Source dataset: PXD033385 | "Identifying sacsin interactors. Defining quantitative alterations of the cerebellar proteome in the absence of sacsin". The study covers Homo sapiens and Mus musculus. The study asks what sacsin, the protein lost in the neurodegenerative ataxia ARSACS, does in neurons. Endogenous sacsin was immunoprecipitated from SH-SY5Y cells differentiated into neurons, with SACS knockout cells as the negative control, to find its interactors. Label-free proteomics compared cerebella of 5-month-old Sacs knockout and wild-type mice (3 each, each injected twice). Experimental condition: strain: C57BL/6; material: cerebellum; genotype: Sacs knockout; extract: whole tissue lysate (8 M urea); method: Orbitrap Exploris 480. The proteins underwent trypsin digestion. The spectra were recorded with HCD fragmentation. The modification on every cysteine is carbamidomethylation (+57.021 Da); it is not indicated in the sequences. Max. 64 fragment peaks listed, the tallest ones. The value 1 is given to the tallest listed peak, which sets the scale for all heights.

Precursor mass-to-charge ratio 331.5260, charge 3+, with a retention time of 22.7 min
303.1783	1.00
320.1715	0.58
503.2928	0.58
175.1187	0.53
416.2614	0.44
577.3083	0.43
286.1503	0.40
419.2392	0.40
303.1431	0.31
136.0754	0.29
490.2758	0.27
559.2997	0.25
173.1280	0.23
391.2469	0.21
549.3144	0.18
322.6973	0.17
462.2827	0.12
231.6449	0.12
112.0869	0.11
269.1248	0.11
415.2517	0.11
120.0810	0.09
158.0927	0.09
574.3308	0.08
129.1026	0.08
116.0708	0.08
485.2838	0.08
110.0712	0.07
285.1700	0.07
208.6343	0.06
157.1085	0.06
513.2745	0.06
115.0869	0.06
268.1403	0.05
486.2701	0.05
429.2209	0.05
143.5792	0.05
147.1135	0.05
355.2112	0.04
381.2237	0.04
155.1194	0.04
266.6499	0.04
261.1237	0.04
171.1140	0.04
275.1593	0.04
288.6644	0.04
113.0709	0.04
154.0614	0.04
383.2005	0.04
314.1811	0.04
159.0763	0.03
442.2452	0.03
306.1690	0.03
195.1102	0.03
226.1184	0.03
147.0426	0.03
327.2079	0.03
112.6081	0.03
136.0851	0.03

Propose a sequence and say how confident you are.
1. YRVASLQR (prob. 99%)

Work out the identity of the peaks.
112.0869 = imm R-NH3, 136.0754 = imm Y, 143.5792 = y2-NH3++, 157.1085 = y1-H2O, 158.0927 = y1-NH3, 159.0763 = int(AS), 171.1140 = int(VA), 175.1187 = y1, 208.6343 = y3++, 286.1503 = y2-NH3, 303.1431 = b2-NH3, 303.1783 = y2, 320.1715 = b2, 391.2469 = a3, 415.2517 = y7++, 416.2614 = y3, 419.2392 = b3, 462.2827 = a4, 485.2838 = y4-H2O, 486.2701 = y4-NH3, 490.2758 = b4, 503.2928 = y4, 549.3144 = a5, 559.2997 = b5-H2O, 574.3308 = y5, 577.3083 = b5

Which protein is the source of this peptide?
BTB/POZ domain-containing protein 17 (Btbd17, Q9DB72, Mus musculus), residues 145 to 152.

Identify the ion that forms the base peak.
Ion y2 is the peak at m/z 303.1783: the last 2 residues (QR), charge 1+.